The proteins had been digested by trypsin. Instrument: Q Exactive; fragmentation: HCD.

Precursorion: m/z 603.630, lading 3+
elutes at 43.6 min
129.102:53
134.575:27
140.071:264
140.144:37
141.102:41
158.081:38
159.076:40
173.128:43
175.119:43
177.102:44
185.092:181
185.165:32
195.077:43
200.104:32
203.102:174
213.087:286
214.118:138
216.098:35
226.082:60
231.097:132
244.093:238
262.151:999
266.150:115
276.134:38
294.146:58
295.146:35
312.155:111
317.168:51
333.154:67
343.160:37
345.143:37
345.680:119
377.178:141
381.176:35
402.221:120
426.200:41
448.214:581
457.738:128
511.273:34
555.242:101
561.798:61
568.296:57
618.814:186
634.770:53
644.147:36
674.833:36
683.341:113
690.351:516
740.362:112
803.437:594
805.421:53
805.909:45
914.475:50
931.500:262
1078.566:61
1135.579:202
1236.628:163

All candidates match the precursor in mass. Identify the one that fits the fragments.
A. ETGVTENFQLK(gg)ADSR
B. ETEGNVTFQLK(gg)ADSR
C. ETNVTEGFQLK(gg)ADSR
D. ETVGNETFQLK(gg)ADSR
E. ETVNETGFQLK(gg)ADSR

E; ETVNETGFQLK(gg)ADSR. Matched b and y ions by option: 11 for A, 11 for B, 15 for C, 12 for D and 17 for E.

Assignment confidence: high
Interpreted peaks: 159.076 (int. TG); 175.119 (y1); 203.102 (a2); 213.087 (b2-H2O); 214.118 (int. VN); 216.098 (y4-NH3²⁺); 226.082 (int. NE-H2O); 231.097 (b2); 244.093 (int. NE); 262.151 (y2); 276.134 (int. FQ); 312.155 (b3-H2O); 333.154 (int. GFQ); 343.160 (int. VNE); 345.680 (y5²⁺); 377.178 (y3); 402.221 (y6²⁺); 426.200 (b4-H2O); 448.214 (y4); 457.738 (y7-NH3²⁺); 555.242 (b5-H2O); 568.296 (y9²⁺); 618.814 (y10²⁺); 674.833 (y11-NH3²⁺); 683.341 (y11²⁺); 690.351 (y5); 740.362 (y12²⁺); 803.437 (y6); 914.475 (y7-NH3); 931.500 (y7); 1078.566 (y8); 1135.579 (y9); 1236.628 (y10)